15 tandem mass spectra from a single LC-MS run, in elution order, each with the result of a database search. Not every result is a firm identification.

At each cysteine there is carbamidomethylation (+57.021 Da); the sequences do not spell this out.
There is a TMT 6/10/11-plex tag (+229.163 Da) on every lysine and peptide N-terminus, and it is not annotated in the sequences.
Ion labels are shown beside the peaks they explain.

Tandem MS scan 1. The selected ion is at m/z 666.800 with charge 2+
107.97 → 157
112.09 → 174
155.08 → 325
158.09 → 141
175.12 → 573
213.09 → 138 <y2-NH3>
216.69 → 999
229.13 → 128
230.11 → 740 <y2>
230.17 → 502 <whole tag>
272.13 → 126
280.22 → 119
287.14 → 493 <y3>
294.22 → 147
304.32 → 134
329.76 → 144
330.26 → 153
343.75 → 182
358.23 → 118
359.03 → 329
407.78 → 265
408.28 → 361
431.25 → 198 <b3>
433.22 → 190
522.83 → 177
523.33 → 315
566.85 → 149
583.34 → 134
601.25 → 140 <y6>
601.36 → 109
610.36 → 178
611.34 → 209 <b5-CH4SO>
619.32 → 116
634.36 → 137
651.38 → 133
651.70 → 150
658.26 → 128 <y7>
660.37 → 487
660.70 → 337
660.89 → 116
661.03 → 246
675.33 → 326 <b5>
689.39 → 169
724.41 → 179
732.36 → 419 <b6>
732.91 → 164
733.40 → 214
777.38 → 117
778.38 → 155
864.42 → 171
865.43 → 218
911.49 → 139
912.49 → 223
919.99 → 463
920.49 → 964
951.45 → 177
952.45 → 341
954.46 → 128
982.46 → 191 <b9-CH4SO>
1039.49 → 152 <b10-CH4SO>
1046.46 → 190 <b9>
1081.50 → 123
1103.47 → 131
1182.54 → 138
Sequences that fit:
1) SGGPM(+15.99)GPGCGPN (tentative, 45%)
2) SGGP(+15.99)MGPGCGPN (speculative, 10%)
The peaks do not settle the modification site.
Observed mass: 1331.585 Da

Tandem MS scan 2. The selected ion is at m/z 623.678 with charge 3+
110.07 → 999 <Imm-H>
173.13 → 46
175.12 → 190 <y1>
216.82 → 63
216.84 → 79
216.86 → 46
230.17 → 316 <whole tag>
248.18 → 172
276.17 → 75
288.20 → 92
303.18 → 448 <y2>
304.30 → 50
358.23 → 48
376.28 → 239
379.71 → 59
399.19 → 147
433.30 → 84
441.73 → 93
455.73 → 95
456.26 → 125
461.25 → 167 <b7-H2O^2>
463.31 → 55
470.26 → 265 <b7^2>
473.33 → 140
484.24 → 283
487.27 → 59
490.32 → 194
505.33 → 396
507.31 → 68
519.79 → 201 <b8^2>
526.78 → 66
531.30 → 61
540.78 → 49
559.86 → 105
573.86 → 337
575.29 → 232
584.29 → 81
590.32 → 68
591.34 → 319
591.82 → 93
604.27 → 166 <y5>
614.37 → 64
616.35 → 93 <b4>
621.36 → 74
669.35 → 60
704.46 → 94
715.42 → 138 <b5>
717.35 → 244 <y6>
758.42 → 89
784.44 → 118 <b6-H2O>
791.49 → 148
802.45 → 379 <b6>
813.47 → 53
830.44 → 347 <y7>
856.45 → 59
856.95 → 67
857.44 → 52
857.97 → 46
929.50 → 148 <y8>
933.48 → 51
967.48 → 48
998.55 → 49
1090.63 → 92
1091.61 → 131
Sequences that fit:
1) LSEGVSHVIIGEDQR isolated at M+1 (firm, 99%)
Elemental formula: C77[13C]4H135N22[15N]O27; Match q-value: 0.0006; Protein match: DNA ligase (Lig4, A6IWS2); Protein positions: 856-870; Species: Rattus norvegicus; Observed mass: 1868.012 Da (M+1 peak)

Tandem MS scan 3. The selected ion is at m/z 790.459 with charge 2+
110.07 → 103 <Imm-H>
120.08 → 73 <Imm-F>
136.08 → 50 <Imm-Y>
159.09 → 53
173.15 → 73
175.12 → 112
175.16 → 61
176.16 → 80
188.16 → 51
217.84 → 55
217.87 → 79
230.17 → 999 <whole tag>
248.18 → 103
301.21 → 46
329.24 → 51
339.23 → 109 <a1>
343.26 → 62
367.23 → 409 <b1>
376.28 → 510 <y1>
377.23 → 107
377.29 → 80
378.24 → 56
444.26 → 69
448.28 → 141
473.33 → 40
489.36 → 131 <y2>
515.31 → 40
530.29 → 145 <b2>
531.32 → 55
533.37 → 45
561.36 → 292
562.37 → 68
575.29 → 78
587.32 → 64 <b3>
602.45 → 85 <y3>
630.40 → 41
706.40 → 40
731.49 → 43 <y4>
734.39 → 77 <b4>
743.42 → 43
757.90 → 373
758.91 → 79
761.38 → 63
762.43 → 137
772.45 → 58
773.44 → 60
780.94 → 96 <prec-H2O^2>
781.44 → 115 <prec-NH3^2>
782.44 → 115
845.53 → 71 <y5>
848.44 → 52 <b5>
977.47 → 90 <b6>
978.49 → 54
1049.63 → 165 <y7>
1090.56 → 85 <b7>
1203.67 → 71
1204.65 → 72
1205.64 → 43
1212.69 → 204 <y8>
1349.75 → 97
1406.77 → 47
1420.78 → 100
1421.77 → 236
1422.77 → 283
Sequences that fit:
1) HYGFNEILK isolated at M+1 (firm, 99%)
Elemental formula: C69[13C]8H117N15[15N]2O18; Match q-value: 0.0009; Protein match: TBC1 domain family, member 15 (Tbc1d15, F7EZ89); Protein positions: 581-589; Species: Rattus norvegicus; Observed mass: 1578.903 Da (M+1 peak)

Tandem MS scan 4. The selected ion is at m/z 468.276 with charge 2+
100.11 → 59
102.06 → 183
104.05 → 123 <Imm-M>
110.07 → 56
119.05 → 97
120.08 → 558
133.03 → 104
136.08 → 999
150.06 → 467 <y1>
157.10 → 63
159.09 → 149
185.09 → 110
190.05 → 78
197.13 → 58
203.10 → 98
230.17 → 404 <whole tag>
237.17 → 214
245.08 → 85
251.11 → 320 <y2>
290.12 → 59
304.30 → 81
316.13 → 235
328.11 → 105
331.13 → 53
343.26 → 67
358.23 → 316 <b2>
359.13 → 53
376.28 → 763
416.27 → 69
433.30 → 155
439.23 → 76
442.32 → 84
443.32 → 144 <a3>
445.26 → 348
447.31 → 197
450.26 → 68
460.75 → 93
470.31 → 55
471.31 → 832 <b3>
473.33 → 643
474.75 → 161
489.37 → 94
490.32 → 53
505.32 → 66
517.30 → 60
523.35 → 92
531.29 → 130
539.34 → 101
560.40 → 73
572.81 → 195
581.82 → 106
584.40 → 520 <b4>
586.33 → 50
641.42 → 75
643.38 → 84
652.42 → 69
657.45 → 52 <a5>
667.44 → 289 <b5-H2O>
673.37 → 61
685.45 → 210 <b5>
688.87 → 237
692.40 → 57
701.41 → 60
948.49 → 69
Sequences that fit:
1) GAILTTM (firm, 98%)
Elemental formula: C38[13C]4H75N8[15N]O12S; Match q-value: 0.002; Observed mass: 934.537 Da; Peptide ends: one end was not made by the enzyme

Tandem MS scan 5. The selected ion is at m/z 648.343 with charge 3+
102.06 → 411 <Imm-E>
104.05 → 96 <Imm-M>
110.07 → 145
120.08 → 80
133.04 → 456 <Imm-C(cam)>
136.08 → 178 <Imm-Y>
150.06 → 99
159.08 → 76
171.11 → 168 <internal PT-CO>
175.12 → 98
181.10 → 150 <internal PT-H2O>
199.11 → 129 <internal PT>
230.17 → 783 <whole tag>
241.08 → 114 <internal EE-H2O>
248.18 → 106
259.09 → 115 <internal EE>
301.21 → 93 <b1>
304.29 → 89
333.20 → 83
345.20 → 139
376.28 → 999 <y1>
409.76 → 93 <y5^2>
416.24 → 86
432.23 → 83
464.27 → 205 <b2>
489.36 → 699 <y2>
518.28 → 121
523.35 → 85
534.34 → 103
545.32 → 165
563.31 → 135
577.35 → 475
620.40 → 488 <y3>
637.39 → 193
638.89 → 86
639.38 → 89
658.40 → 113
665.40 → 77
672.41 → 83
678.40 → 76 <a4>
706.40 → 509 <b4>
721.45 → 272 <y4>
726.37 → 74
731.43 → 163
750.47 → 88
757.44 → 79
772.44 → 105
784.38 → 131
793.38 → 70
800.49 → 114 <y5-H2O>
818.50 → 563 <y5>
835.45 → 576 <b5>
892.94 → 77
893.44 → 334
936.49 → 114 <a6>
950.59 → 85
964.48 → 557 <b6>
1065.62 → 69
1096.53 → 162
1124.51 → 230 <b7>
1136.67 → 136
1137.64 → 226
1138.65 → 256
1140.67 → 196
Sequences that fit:
1) AYLEEECPTMLK isolated at M+1 (firm, 99%)
Elemental formula: C80[13C]8H142N16[15N]2O26S2; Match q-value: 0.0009; Protein match: Zinc-alpha-2-glycoprotein (Azgp1, Q63678); Protein positions: 175-186; Species: Rattus norvegicus; Observed mass: 1942.007 Da (M+1 peak)

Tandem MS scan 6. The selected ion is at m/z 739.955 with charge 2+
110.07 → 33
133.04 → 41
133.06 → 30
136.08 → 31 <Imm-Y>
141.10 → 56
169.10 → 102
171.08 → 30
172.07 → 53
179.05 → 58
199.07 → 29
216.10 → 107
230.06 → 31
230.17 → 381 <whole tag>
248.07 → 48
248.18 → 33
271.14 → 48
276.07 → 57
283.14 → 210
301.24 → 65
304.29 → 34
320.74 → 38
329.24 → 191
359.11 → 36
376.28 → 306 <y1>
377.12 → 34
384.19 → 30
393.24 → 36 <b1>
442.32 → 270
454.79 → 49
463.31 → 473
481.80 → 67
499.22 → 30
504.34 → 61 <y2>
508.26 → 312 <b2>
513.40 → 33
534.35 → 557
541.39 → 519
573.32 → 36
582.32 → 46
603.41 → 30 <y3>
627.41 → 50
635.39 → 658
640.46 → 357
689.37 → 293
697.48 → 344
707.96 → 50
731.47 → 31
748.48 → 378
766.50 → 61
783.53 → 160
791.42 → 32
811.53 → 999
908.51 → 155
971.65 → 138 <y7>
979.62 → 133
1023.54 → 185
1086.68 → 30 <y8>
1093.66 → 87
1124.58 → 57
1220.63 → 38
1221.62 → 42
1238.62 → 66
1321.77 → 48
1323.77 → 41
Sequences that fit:
1) YN(+0.98)ALLAVQK (speculative, 30%)
Observed mass: 1477.895 Da

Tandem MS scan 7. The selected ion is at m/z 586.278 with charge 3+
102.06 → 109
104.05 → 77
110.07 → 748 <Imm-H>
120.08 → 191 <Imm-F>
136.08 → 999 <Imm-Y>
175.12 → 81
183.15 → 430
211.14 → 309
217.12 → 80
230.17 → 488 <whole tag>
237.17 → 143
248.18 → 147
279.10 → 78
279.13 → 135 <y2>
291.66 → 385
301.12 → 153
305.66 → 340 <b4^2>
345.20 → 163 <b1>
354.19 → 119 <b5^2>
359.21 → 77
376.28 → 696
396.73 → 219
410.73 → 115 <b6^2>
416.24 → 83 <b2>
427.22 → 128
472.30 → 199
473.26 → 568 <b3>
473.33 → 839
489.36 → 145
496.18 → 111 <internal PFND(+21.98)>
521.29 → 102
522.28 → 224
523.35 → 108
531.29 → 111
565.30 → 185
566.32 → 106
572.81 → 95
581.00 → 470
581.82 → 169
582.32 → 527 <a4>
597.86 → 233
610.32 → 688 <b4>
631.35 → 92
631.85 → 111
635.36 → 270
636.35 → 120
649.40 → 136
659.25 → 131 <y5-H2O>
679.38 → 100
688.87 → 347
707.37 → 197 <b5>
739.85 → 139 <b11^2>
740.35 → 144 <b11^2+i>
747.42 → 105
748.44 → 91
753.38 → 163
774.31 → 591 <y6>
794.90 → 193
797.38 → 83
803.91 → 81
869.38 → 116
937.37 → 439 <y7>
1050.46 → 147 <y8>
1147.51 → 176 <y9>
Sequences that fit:
1) DAGHPLYPFNDPY with a sodium ion in place of a proton (+21.982 Da) (unlocalised) (good, 90%)
Protein match: Aldo-keto reductase family 1 member A1 (Akr1a1, P51635); Protein positions: 313-325; Species: Rattus norvegicus; Observed mass: 1755.812 Da

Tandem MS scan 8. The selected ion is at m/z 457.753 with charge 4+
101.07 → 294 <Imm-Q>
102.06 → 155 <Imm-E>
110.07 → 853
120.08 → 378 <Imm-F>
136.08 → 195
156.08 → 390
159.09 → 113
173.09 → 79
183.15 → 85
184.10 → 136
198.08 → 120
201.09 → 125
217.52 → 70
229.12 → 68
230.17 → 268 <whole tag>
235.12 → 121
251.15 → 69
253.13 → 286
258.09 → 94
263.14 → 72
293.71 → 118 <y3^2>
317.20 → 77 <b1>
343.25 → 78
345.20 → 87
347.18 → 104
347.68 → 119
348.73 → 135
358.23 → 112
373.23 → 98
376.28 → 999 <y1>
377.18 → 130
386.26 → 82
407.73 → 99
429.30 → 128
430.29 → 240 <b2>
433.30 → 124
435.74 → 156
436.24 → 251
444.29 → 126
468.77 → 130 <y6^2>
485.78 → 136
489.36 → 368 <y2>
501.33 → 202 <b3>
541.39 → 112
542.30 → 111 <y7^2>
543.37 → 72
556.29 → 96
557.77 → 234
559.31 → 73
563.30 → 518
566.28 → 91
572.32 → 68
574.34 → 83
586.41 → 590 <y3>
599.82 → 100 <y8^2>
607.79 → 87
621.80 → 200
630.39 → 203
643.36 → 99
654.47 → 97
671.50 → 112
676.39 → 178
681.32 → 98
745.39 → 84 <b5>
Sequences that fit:
1) SLAEDFAEQPIK + a sodium ion in place of a proton (+21.982 Da) (site open) (good, 90%)
Protein match: Hypoxia up-regulated protein 1 (Hyou1, Q63617); Protein positions: 159-170; Species: Rattus norvegicus; Observed mass: 1826.983 Da

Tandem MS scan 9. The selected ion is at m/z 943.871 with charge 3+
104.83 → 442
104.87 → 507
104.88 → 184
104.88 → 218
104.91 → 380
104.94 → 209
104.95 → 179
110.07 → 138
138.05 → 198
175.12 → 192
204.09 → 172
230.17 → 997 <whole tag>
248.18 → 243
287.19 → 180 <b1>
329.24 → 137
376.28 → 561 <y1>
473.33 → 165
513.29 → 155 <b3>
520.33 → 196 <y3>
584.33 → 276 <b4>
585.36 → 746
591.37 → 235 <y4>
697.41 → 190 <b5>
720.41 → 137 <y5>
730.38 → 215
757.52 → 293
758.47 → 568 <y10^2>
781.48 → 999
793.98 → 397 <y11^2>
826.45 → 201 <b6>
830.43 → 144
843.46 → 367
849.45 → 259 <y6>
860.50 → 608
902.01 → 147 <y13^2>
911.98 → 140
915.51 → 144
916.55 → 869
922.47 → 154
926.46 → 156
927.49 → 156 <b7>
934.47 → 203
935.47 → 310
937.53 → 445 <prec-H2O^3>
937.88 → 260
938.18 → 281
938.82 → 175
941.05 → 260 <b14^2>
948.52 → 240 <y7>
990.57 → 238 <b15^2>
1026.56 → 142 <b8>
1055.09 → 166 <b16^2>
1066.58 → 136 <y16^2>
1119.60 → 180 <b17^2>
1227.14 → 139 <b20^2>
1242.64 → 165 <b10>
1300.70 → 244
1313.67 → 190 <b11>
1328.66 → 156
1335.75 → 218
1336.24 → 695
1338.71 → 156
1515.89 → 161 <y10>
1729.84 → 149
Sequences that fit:
1) GPEAIETVSEAPLKVEEAGSK isolated at M+1 (firm, 99%)
Elemental formula: C116[13C]12H213N26[15N]3O41; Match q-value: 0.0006; Protein match: Nuclear receptor co-repressor 2 (Ncor2, A0A0G2JU91); Protein positions: 884-904; Species: Rattus norvegicus; Observed mass: 2828.591 Da (M+1 peak)

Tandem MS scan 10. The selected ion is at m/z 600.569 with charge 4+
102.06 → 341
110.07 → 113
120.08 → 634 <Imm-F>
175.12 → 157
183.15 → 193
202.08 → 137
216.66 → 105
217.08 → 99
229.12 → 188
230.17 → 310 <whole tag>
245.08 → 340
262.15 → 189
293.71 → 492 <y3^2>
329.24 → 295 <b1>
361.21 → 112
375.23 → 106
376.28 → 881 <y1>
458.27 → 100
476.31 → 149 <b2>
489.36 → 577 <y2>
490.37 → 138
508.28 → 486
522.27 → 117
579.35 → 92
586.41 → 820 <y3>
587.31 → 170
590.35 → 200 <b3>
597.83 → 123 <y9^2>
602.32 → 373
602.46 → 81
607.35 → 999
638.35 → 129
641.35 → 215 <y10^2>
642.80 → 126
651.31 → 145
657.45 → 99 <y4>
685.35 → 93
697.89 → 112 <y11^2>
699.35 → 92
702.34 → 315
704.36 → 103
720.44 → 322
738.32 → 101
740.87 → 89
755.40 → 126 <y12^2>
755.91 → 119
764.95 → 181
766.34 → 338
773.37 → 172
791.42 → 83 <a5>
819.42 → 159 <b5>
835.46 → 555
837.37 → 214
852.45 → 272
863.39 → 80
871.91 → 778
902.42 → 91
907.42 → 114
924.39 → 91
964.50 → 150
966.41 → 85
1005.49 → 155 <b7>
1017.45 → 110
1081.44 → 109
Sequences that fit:
1) VFNNDADLSGITEDAPLK with a sodium ion in place of a proton (+21.982 Da); the site is not settled (good, 90%)
Protein match: Alpha-1-antiproteinase (Serpina1, P17475); Protein positions: 329-346; Species: Rattus norvegicus; Observed mass: 2398.247 Da

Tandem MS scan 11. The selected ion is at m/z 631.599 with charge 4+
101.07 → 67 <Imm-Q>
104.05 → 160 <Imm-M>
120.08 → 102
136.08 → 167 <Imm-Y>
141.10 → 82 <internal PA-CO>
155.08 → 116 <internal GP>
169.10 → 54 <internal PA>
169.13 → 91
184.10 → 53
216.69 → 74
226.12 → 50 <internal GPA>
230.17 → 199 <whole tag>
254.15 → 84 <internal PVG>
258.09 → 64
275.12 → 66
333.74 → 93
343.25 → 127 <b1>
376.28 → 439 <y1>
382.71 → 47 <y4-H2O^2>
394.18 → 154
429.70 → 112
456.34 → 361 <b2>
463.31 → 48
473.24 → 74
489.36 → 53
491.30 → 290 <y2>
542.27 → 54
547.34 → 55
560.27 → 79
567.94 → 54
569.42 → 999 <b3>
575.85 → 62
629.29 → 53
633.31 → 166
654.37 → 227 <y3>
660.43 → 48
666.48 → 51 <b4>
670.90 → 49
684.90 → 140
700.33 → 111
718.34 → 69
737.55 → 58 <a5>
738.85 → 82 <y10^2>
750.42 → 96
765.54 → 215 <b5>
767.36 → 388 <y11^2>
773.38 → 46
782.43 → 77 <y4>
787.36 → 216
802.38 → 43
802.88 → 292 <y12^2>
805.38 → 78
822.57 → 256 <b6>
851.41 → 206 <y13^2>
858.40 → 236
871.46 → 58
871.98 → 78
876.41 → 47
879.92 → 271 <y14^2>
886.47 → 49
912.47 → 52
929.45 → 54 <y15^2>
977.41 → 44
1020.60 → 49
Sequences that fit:
1) LILPVGPAGGNQMLEQYDK + a sodium ion in place of a proton (+21.982 Da) (site open) (good, 90%)
Protein match: Protein-L-isoaspartate(D-aspartate) O-methyltransferase (Pcmt1, P22062); Protein positions: 179-197; Species: Rattus norvegicus; Observed mass: 2522.367 Da

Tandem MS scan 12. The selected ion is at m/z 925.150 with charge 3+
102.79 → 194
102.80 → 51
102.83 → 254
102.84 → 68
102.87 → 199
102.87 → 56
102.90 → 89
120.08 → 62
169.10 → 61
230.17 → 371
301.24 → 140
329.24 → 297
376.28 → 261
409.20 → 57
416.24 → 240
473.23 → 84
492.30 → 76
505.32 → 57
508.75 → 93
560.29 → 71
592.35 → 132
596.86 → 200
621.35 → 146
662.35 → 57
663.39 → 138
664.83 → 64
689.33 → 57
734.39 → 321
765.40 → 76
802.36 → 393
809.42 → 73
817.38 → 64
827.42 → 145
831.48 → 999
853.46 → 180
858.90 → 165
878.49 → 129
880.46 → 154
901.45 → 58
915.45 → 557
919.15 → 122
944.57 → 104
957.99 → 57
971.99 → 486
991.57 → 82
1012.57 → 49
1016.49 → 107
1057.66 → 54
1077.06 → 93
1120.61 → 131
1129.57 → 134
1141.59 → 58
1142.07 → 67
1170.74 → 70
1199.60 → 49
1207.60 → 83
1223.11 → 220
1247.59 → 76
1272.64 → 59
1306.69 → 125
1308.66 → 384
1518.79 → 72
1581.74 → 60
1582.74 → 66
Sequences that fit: none found
Observed mass: 2772.428 Da

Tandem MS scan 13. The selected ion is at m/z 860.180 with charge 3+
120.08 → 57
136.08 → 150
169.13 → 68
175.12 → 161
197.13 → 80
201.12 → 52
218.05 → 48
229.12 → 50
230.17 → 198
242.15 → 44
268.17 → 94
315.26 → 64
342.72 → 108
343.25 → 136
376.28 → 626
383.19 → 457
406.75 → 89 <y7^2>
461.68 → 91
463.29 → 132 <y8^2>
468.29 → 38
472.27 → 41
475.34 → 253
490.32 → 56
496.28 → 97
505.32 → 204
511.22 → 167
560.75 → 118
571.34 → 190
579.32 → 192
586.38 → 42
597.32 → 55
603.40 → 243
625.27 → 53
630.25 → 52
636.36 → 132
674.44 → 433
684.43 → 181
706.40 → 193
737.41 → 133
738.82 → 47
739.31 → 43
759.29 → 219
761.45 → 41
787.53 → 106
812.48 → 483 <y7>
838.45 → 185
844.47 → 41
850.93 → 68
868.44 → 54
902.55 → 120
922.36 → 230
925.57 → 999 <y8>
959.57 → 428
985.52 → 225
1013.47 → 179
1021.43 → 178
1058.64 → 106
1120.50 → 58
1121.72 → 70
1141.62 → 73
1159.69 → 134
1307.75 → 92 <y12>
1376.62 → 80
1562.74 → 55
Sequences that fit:
1) SKASLNPNDLGPLPVSILQR isolated at M+1 (speculative, 30%)
2) GKLSDIVSSQKVWFPVT (speculative, 10%)
More than one sequence is compatible with the scan.
Observed mass: 2577.518 Da (M+1 peak)

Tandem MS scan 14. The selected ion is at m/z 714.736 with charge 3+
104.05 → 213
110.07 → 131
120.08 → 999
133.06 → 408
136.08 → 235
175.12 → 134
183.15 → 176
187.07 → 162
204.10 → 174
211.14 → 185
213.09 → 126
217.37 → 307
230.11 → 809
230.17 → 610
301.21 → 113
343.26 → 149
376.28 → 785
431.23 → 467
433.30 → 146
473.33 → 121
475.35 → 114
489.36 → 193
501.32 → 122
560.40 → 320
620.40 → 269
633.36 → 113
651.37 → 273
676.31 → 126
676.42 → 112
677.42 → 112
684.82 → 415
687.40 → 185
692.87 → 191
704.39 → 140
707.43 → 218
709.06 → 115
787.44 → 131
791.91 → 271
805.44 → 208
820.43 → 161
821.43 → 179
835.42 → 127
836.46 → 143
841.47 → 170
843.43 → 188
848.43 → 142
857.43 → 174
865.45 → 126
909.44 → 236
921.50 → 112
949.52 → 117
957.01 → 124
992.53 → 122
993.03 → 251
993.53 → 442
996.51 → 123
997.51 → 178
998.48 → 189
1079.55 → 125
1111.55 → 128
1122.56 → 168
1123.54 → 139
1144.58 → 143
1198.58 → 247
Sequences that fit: unassigned
Observed mass: 2141.186 Da

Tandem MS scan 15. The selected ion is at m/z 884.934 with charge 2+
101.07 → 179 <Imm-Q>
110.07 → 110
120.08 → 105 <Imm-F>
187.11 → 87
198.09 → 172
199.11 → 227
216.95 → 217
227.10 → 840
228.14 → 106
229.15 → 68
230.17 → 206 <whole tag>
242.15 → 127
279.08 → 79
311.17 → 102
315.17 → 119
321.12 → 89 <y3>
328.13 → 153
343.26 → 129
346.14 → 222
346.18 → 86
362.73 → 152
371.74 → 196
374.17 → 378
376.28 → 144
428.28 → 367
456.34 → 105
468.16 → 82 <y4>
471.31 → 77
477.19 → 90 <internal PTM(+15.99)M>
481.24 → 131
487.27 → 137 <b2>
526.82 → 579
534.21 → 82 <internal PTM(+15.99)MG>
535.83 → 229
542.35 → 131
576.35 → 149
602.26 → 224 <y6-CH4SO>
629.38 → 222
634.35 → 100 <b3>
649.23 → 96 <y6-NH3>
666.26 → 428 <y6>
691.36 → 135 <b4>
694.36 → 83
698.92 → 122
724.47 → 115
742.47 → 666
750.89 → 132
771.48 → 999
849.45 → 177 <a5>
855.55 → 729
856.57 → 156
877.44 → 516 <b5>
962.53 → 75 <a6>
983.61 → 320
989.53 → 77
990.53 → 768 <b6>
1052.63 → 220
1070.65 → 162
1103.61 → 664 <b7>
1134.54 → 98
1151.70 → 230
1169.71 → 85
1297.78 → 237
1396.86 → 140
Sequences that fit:
1) QEFGWIIPTM(+15.99)MGN (good, 85%)
2) QEFGWIIPTMM(+15.99)GN (speculative, 10%)
The peaks do not settle the modification site.
Elemental formula: C77[13C]4H122N17[15N]O22S2; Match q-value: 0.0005; Observed mass: 1767.853 Da; Peptide ends: one end was not made by the enzyme

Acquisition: Organism(s): Rattus norvegicus. Conditions of this sample: material: adenohypophysis; multiplexed conditions: negative control and GnRH (gonadorelin) treated. Protease for the digest: trypsin. Note that the data were acquired on Q Exactive HF with HCD fragmentation.